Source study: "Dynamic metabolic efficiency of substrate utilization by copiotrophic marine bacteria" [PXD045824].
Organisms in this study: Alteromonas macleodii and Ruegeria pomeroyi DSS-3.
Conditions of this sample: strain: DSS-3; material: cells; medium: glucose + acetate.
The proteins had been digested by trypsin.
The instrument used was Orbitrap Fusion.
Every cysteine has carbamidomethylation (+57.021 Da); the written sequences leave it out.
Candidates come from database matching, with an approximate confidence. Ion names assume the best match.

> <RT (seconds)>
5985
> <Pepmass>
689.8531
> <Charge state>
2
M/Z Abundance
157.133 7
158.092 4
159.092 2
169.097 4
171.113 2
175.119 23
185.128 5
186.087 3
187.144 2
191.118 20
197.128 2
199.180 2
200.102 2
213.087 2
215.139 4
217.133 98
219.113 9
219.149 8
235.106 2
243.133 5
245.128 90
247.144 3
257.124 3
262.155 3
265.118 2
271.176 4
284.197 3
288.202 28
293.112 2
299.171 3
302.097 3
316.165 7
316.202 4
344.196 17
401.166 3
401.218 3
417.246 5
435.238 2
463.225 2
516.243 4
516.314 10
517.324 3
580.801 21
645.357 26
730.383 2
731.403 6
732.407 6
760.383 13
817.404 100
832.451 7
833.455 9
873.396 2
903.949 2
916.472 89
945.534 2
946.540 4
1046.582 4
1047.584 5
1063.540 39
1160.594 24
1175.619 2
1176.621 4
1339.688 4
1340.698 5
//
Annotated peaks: y1 at 175.119; y2 at 288.202; y3 at 417.246; y4 at 516.314; y5 at 645.357; y6 at 760.383; y7 at 817.404; y8 at 916.472; y9 at 1063.540; y10 at 1160.594; y10(2+) at 580.801; b2 at 219.113; b3 at 316.165; y1-NH3 at 158.092; y2-NH3 at 271.176; a2 at 191.118; internal-AP at 169.097; internal-EL-CO at 215.139; internal-PF-CO at 217.133; internal-FV-CO at 219.149; internal-EL at 243.133; internal-PF at 245.128; internal-FV at 247.144; internal-GDE at 302.097; internal-PFV at 344.196; internal-VGDE at 401.166; internal-PFVG at 401.218; internal-PFVGD at 516.243
Putative peptide: FAPFVGDEVELR - almost certain
Chemical formula: C64H95N15O19
Mass error: -0.9 ppm
Bond coverage: 10 of 11
Precursor neutral mass: 1377.692 Da
Looks chimeric with: LAQGLLEYETLTGEEIKR, 3+, precursor 688.37. Ions: b2 at 185.128; y6 at 731.403; y7 at 832.451; y8 at 945.534; y9 at 1046.582; y10 at 1175.619